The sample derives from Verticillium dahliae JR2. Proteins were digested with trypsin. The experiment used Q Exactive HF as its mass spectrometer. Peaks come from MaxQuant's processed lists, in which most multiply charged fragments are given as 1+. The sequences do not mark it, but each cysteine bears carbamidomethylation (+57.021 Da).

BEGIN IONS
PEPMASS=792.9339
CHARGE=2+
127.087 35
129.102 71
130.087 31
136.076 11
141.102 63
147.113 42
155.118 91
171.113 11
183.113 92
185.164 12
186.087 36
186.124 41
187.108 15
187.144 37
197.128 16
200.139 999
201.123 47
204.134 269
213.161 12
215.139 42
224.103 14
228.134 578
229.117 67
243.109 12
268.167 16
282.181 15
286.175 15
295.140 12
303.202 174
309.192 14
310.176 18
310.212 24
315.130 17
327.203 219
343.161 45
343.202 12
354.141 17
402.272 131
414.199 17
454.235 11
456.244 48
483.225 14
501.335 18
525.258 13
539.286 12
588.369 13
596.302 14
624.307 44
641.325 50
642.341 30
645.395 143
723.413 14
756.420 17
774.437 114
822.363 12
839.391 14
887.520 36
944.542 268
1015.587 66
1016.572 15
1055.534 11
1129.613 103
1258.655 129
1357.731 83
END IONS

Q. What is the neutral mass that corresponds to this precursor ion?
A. Result 1583.853 Da; calc: (m/z − 1.00728) × 2.

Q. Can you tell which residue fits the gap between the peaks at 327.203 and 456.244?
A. It works out to 129.041, which fits glutamate (E) (residue mass 129.043).

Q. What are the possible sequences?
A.
- NIVENAGLEGSVVVGK (firm)

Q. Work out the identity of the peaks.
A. 129.102 is y1-H2O; 130.087 is y1-NH3; 147.113 is y1; 171.113 is internal GL; 185.164 is internal IV-CO; 186.087 is internal NA; 186.124 is y2-H2O; 187.108 is y2-NH3; 200.139 is a2; 201.123 is internal VE-CO; 204.134 is y2; 213.161 is internal IV; 228.134 is b2; 229.117 is internal VE; 243.109 is internal NAG; 286.175 is y3-NH3; 303.202 is y3; 309.192 is b3-H2O; 310.176 is b3-NH3; 315.130 is internal ENA; 327.203 is b3; 343.161 is internal VEN; 402.272 is y4; 414.199 is internal VENA; 456.244 is b4; 501.335 is y5; 588.369 is y6; 641.325 is b6; 645.395 is y7; 756.420 is y8-H2O; 774.437 is y8; 887.520 is y9; 944.542 is y10; 1015.587 is y11; 1129.613 is y12; 1258.655 is y13; 1357.731 is y14

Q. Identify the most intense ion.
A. For m/z 200.139, the assignment is a2: the first 2 residues (NI), charge 1+, minus CO.

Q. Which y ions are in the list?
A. y1, y2, y3, y4, y5, y6, y7, y8, y9, y10, y11, y12, y13 and y14.

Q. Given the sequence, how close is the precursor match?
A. Theoretical m/z 792.9332; mass error +0.9 ppm.